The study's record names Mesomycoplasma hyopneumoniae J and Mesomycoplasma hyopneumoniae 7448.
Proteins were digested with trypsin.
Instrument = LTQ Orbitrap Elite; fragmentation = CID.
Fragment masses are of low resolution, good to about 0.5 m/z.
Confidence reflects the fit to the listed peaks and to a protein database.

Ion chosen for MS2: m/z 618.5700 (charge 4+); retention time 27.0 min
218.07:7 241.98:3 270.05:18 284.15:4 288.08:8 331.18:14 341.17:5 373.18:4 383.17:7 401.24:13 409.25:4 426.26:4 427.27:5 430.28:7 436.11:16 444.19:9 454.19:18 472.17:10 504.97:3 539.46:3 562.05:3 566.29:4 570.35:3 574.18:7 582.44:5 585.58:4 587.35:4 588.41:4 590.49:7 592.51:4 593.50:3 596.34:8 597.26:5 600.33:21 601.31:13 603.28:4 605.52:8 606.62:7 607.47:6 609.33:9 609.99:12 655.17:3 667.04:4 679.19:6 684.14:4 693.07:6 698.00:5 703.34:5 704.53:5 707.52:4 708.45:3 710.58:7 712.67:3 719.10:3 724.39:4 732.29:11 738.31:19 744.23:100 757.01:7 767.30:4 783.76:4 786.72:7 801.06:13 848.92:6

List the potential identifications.
LKTMENLEKQAAENFQGYTKK
Posterior probability: 99%

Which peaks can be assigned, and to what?
* 744.23 = b13++ or y19+++
* 270.05 = y4++
* 436.11 = y7++
* 801.06 = b14++
* 596.34 = y5+
* 724.39 = y6+
* 603.28 = b5+
* 539.46 = y4+

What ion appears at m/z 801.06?
Ion: b14++. m/z: 801.06. Corresponds to the first 14 residues (LKTMENLEKQAAEN), charge 2+.